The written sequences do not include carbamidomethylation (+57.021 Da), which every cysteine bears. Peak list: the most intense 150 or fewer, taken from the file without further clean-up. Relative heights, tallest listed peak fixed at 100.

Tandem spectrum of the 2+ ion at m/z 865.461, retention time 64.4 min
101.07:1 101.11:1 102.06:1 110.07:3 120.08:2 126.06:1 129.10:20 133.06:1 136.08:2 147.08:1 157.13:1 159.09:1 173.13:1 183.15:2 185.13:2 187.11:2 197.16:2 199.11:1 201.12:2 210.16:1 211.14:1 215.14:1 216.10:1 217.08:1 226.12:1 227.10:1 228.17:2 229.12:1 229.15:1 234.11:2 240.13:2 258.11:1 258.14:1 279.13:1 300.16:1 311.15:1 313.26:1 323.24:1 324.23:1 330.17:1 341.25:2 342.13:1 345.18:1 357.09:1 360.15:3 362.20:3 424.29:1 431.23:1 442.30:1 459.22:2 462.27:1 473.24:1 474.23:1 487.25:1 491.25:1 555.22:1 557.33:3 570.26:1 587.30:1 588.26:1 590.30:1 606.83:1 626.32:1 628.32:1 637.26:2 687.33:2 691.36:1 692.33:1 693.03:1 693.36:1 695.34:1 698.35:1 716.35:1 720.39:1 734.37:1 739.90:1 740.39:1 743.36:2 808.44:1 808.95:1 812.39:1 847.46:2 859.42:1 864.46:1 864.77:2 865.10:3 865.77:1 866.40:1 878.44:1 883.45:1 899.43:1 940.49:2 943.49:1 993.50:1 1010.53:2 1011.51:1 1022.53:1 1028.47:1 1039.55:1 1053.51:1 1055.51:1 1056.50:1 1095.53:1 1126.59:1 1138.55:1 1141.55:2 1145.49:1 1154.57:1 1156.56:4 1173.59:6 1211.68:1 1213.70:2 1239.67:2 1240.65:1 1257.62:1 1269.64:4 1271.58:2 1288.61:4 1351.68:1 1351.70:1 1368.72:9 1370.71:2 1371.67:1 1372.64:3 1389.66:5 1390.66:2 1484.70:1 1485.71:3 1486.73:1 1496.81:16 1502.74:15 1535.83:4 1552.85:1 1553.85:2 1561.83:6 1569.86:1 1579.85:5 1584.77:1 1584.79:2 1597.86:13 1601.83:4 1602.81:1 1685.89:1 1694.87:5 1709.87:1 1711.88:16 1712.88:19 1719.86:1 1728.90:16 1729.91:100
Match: KVLTDYYRSLEKTN
Confidence in the match: confident
Lower-ranked matches: none close
Theoretical neutral mass: 1728.9046 Da | Share of listed intensity explained: 57% | Order not fixed by the main ion series: none
Fragment ions:
mz,ion
133.06,y1 +N
234.11,y2 +T
362.20,y3 +K
491.25,y4 +E
691.36,y6 +SL
847.46,y7 +R
1010.53,y8 +Y
1173.59,y9 +Y
587.30,y9++
1288.61,y10 +D
1389.66,y11 +T
695.34,y11++
1502.74,y12 +L
1601.83,y13 +V
228.17,b2 +KV
341.25,b3 +L
442.30,b4 +T
557.33,b5 +D
720.39,b6 +Y
883.45,b7 +Y
1039.55,b8 +R
1126.59,b9 +S
1239.67,b10 +L
1368.72,b11 +E
1496.81,b12 +K
1597.86,b13 +T
216.10,y2-H2O
217.08,y2-NH3
345.18,y3-NH3
473.24,y4-H2O
993.50,y8-NH3
1156.56,y9-NH3
1271.58,y10-NH3
1372.64,y11-NH3
1485.71,y12-NH3
743.36,y12-NH3++
1584.79,y13-NH3
210.16,b2-H2O
211.14,b2-NH3
323.24,b3-H2O
324.23,b3-NH3
424.29,b4-H2O
1022.53,b8-NH3
1351.70,b11-NH3
739.90,b12-H2O++
740.39,b12-NH3++
1579.85,b13-H2O
101.11,a1
313.26,a3
1211.68,a10
1569.86,a13
1729.91,parent
330.17,int(LTD)
570.26,int(YYRS)
102.06,imm E
136.08,imm Y
1390.66,y11 M+1

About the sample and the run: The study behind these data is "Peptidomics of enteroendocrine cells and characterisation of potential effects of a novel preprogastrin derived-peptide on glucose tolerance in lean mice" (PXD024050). The sample was taken from Mus musculus. Measurement was carried out with no protease digestion. The measurements were made on Q Exactive.